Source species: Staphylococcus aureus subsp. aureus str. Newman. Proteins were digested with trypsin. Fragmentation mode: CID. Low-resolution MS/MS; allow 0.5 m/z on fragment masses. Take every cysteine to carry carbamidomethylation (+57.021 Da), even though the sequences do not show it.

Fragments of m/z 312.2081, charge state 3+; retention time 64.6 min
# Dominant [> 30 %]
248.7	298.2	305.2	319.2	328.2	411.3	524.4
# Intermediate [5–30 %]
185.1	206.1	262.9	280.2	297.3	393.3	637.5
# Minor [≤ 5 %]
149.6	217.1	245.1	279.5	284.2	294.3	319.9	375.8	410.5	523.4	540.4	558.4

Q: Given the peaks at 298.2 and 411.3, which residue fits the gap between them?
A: The step is 113.1; leucine or isoleucine (L/I) has residue mass 113.1 and matches it.

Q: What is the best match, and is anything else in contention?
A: LR(+10.01)PFLLR(+10.01)
ID confidence: 99%

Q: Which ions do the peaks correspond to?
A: 185.1 = y1 +R(+10.01) | 298.2 = y2 +L | 149.6 = y2^2 | 411.3 = y3 +L | 206.1 = y3^2 | 558.4 = y4 +F | 328.2 = y5^2 +P | 524.4 = b4 | 262.9 = b4^2 | 637.5 = b5 +L | 319.2 = b5^2 | 375.8 = b6^2 +L | 393.3 = y3-H2O | 280.2 = b2 or y2-H2O

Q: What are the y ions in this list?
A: y1, y2, y3, y4 and y5.

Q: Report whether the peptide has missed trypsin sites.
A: No missed cleavages.

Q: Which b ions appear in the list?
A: b4, b5 and b6.

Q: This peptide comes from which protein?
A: Uncharacterized protein (NWMN_0807, A0A0H3K7R0), residues 19 to 25.